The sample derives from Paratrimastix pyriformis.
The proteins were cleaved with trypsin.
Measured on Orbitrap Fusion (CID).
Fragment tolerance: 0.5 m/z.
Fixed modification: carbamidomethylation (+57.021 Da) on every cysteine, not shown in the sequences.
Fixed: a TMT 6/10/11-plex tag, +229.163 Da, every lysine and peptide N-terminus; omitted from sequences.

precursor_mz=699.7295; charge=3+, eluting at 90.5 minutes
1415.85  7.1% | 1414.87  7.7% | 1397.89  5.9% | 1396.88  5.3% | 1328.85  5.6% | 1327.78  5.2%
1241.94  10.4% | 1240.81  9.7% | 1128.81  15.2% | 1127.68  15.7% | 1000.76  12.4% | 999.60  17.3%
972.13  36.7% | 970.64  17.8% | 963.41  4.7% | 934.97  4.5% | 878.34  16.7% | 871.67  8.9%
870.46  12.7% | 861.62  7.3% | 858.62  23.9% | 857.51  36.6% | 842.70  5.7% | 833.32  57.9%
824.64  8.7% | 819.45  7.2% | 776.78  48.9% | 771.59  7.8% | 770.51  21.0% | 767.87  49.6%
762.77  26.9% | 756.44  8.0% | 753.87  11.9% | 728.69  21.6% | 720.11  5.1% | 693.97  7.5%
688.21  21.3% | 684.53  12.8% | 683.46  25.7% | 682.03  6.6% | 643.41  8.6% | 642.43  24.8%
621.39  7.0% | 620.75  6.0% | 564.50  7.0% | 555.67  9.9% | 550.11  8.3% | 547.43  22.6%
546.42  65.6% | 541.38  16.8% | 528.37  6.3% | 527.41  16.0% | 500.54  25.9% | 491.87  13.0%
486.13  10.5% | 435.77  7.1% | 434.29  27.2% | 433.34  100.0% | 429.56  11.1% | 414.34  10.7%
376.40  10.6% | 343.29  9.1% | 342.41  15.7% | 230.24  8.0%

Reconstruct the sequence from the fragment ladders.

The 3+ precursor at m/z 699.7295 corresponds to a neutral mass of 2096.167 Da.

The y-ion series, read from the C-terminus, with a start of 19.018 (water plus a proton):
y1 376.40: +357.38 = K(+229.16)
y2 433.34: +56.94 = G
y3 546.42: +113.08 = L/I
y4 683.46: +137.04 = H
y5 770.51: +87.05 = S
y6 857.51: +87.00 = S
y7 970.64: +113.13 = L/I
From the last y ion up to MH+: 1126.53 = unidentified residues

We read the b series from the N-terminus, starting from a proton (1.007):
b2 414.34: +413.33 = a gap that fits A + L/I, or P + S, after taking off the terminal +229.16 (order open)
b3 527.41: +113.07 = L/I
b4 642.43: +115.02 = D
b5 756.44: +114.01 = N
b6 870.46: +114.02 = N
b7 999.60: +129.14 = E
b8 1127.68: +128.08 = Q
b9 1240.81: +113.13 = L/I
b10 1327.78: +86.97 = S
b11 1414.87: +87.09 = S

Combined: (413.33 Da)LDNNEQLSSHLGK. These steps give only the mass of each gap. Each L may be isoleucine.

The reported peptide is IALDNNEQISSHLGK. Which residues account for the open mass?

413.33 = [TMT6plex]-IA (calculated 413.284)
The peptide's calculated mass is 2096.163 Da.

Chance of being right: 99%
Assignments:
342.41,y4(2+)
376.40,y1
414.34,b2
429.56,y6(2+)
433.34,y2
434.29,y2 iso1
435.77,b6(2+)
486.13,y7(2+) or y11(3+)
500.54,b7(2+)
527.41,b3
546.42,y3
547.43,y3 iso1
550.11,y8(2+)
564.50,b8(2+)
620.75,b9(2+)
642.43,b4
643.41,b4 iso1
683.46,y4
684.53,y4 iso1
693.97,prec-18(3+)
728.69,y11(2+)
756.44,b5
767.87,b12-18(2+) or b12-17(2+)
770.51,y5
771.59,y5 iso1
776.78,b12(2+)
833.32,b13(2+)
842.70,y13(2+)
857.51,y6
858.62,y6 iso1
861.62,b14(2+)
870.46,b6
878.34,y14(2+)
970.64,y7
999.60,b7
1000.76,b7 iso1
1127.68,b8
1240.81,b9
1327.78,b10
1414.87,b11
1415.85,b11 iso1